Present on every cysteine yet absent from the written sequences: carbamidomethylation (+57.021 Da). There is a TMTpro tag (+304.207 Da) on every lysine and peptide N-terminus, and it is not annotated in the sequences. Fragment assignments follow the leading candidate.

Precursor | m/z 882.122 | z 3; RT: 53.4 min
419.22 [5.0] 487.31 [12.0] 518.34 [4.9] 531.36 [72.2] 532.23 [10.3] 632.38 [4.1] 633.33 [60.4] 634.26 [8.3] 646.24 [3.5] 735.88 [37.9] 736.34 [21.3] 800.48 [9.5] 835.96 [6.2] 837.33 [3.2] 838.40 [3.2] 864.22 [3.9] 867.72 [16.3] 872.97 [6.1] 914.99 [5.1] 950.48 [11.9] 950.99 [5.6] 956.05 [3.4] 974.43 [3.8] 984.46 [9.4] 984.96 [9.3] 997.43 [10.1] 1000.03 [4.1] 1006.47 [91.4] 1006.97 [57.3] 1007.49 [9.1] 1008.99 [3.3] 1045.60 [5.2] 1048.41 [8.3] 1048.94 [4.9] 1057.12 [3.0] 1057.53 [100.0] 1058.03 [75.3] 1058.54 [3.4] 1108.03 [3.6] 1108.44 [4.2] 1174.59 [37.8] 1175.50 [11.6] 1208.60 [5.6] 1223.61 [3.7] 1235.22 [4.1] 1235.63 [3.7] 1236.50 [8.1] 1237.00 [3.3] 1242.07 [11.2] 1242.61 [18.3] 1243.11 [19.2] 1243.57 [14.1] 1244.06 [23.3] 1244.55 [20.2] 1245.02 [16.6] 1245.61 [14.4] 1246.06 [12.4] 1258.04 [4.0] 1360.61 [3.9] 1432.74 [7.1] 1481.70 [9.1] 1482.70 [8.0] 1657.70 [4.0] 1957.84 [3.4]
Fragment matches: y5 at 531.36; y6 +D at 646.24; y10 at 974.43; y11 +A at 1045.60; y12 +E at 1174.59; y14 +AD at 1360.61; y17 +PTV at 1657.70; y19^2 +PR at 956.05; y20^2 +T at 1006.47; b2 +GG at 419.22; b3 +V at 518.34; b4 +D at 633.33; b12^2 at 735.88; b13^2 +E at 800.48; b14^2 +A at 835.96; b16^2 +SA at 914.99; b17^2 +A at 950.48; b18^2 +V at 1000.03; b19^2 +D at 1057.53; b20^2 +T at 1108.44; b23^2 +PSA at 1235.63; y20-H2O^2 at 997.43; b19-H2O^2 at 1048.41; y5+i at 532.23; b4+i at 634.26; y12+i at 1175.50
First choice: GGVDTPRPTVADEASAAVDTPSAR (confidence 99%)
Mods: only the fixed ones
Monoisotopic mass: 2643.3425 Da
Species: Streptomyces formicae
Stretches of unproven order: G1-G2, P6-R7, P8-V10, A11-D12, S15-A16, P21-A23

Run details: The origin of the sample is Streptomyces formicae. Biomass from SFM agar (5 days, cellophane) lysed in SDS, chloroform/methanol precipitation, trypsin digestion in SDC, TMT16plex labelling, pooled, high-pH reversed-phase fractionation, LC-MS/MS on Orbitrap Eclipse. Conditions of this sample: material: whole-cell biomass; medium: SFM agar; time: 5 days growth. The sample was digested using trypsin. MS instrument: Orbitrap Eclipse | fragmentation: CID. Fragment m/z values are accurate only to about 0.5.